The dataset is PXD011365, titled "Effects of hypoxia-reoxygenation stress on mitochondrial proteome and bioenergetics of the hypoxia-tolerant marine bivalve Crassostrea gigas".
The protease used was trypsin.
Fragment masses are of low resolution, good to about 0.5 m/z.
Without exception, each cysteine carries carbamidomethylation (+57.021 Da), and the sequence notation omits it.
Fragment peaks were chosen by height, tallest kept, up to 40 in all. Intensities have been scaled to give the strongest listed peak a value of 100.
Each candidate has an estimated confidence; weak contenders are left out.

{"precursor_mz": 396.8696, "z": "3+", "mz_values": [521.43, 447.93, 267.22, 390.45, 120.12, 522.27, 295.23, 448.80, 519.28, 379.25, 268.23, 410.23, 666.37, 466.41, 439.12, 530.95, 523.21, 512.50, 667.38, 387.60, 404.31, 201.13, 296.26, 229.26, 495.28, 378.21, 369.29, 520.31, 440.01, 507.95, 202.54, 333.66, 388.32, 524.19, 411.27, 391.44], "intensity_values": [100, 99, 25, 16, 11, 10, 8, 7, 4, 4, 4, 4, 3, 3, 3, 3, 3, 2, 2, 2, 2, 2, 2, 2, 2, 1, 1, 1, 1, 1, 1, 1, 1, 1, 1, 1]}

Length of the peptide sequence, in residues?
A total of 9 residues.

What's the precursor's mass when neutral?
1187.587 Da, from (m/z − 1.00728) × 3.

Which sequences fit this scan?
FFDLFDKEK
Match confidence: very strong
Alternatives: none found

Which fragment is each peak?
120.12  immonium F
267.22  a2
295.23  b2
390.45  y6^2+
410.23  b3
411.27  b3 isotope
447.93  y7^2+
519.28  y4
520.31  y4 isotope
521.43  y8^2+
666.37  y5

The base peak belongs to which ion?
Peak at m/z 521.43, assigned y8^2+: the last 8 residues (FDLFDKEK), charge 2+.

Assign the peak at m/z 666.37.
Ion: y5. m/z: 666.37. Corresponds to the last 5 residues (FDKEK), charge 1+.